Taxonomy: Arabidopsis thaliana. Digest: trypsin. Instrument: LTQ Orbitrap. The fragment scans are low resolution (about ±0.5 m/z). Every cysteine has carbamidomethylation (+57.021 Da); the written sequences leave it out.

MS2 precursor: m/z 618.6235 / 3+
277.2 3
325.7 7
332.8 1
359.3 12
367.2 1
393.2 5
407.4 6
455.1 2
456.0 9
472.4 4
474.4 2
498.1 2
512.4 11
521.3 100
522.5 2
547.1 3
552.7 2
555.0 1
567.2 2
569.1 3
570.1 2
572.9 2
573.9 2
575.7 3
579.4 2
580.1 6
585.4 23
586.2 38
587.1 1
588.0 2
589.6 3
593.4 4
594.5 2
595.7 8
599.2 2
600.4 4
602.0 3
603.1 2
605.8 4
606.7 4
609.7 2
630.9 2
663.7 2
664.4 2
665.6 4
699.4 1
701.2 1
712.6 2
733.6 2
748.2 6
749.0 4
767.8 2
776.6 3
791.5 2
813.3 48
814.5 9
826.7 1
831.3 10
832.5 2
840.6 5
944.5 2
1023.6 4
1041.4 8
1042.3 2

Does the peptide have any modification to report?
Yes, phosphorylation on S10.

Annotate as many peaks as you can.
ion	m/z
y4+	567.2
y5+	664.4
y6+	831.3
y8+	1041.4
y8++	521.3
b3+	359.3
b5++	277.2
b6++	325.7
b7+	813.3
b9+	1023.6
b13++	776.6
y8-H3PO4++	472.4
b8++ or b4+	456.0
b9++ or y8-H2O++	512.4
p-H3PO4+++	586.2
b7+ iso1	814.5
y6+ iso1	832.5
y8+ iso1	1042.3

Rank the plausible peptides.
RSDPPPYPIS[+79.9663]PTYQR - 0.99